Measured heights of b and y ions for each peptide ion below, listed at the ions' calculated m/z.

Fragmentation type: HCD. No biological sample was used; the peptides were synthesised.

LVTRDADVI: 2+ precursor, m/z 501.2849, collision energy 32
132.102 21 y1
213.160 5 b2
231.170 3 y2
386.203 2 b7++
470.309 1 b4
585.336 2 b5
656.373 2 b6
688.362 1 y6
771.400 100 b7
789.410 18 y7
870.468 20 b8
888.479 3 y8

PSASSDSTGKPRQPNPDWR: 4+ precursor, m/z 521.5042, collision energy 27
175.119 2 y1
185.092 11 b2
287.143 2 y4++
361.198 66 y2
504.246 13 b15+++
513.599 19 y13+++
545.220 12 b6
551.941 4 y14+++
573.278 9 y4
574.940 51 b17+++
580.952 11 y15+++
583.297 48 y9++
609.963 22 y16+++
633.642 63 y17+++
647.344 3 y10++
662.652 100 y18+++
675.855 17 y11++
726.379 8 y12++
755.866 4 b15++
870.924 3 y15++
914.440 4 y16++

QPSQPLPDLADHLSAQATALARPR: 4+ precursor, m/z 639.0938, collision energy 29
175.119 3 y1
226.119 3 b2
272.172 4 y2
313.151 19 b3
428.262 2 y8++
428.273 2 y3
464.600 9 y13+++
502.943 4 y14+++
526.622 3 y15+++
527.809 4 y10++
564.316 20 y16+++
571.325 26 y11++
602.659 2 y17+++
627.867 21 y12++
635.010 100 y18+++
651.346 2 b6
672.704 11 y19+++
696.397 18 y13++
705.055 35 y20+++
748.399 2 b7
750.378 2 b14++
753.910 12 y14++
761.401 1 b22+++
789.429 13 y15++
845.971 8 y16++
903.484 7 y17++
952.011 41 y18++
1008.553 2 y19++
1057.079 3 y20++